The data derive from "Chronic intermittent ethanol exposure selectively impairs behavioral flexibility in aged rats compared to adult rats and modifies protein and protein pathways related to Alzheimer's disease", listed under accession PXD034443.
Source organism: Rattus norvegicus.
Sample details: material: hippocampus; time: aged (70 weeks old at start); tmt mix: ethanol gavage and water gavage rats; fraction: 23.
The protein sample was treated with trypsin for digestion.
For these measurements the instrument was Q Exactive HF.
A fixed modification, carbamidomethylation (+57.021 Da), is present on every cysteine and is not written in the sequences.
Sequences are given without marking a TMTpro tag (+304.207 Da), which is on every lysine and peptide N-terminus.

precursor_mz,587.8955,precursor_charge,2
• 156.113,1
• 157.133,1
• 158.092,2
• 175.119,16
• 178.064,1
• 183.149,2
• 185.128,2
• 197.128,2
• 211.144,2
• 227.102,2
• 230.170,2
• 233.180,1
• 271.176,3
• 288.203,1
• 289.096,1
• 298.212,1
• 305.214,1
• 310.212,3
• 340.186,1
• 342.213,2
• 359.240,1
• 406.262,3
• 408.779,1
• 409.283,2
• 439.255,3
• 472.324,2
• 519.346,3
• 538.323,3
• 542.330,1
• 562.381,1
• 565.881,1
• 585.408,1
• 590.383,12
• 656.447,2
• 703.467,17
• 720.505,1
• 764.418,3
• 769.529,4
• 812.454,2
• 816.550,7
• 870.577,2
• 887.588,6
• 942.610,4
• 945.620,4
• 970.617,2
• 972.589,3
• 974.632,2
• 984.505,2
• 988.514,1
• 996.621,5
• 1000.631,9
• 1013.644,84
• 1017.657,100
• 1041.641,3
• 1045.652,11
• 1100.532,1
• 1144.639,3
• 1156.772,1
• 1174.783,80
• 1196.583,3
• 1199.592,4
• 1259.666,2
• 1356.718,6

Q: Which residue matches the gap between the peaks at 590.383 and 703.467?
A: They sit 113.084 apart, and that matches leucine or isoleucine (L/I) (residue mass 113.084).

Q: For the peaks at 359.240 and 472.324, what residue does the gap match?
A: A residue mass of 113.084, that of leucine or isoleucine (L/I), matches the observed gap of 113.084.

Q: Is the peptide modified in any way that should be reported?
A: No, none.

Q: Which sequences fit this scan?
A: TLAILALR
Confidence: secure, 99%
Next best: none found

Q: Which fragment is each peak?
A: {"precursor": 1174.78, "b4": 703.47, "y1": 175.12, "b3": 590.38, "b5": 816.55, "b6": 887.59, "y7": 769.53, "b2": 519.35, "b1": 406.26, "y2-NH3": 271.18, "y1-NH3": 158.09, "y6": 656.45, "y3-NH3": 342.21, "y4": 472.32, "intact tag": 305.21, "y2": 288.20, "y5": 585.41, "y3": 359.24}

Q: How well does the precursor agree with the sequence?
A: The theoretical value, m/z 587.8958, yields a relative error of -0.5 ppm.

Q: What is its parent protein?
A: Thiol methyltransferase 1A (Tmt1a, Q3KRE2), residues 2 to 9.